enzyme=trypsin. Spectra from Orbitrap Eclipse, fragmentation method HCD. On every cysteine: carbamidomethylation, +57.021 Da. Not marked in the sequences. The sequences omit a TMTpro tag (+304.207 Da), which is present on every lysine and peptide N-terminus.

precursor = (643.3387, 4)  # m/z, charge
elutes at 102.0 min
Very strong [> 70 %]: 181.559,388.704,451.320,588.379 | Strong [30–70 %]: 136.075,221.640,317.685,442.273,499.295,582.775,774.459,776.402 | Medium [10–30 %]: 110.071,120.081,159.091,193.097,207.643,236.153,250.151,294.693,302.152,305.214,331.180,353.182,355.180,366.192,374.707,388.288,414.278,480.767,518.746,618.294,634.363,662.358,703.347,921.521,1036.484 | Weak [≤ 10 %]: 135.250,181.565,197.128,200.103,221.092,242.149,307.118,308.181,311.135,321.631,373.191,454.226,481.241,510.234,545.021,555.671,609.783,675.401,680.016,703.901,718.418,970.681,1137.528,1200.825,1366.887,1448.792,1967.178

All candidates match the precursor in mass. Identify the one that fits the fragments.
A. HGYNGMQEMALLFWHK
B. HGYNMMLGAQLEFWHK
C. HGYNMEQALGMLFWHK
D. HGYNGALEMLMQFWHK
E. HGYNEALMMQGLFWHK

(C)
For the b and y ions, the match counts are 13 for A, 13 for B, 19 for C, 12 for D and 12 for E.

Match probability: 0.99
Ion assignments: 388.704 [b4 2+], 588.379 [y2], 451.320 [y1], 499.295 [b2], 221.640 [b1 2+], 774.459 [y3], 442.273 [b1], 776.402 [b4], 136.075 [Y immonium], 582.775 [b7 2+], 250.151 [b2 2+], 294.693 [y2 2+], 110.071 [H immonium], 662.358 [b3], 159.091 [W immonium], 305.214 [tag ion], 618.294 [b8 2+], 302.152 [internal LGM], 120.081 [F immonium], 1036.484 [b6], 518.746 [b6 2+], 703.347 [b10 2+], 193.097 [internal GY-CO], 414.278 [a1], 921.521 [y4], 634.363 [a3], 242.149 [internal ALG], 373.191 [internal ALGM], 454.226 [b5 2+], 510.234 [b6-NH3 2+], 200.103 [internal QA], 609.783 [b8-NH3 2+], 703.901 [y9 2+], 221.092 [internal GY]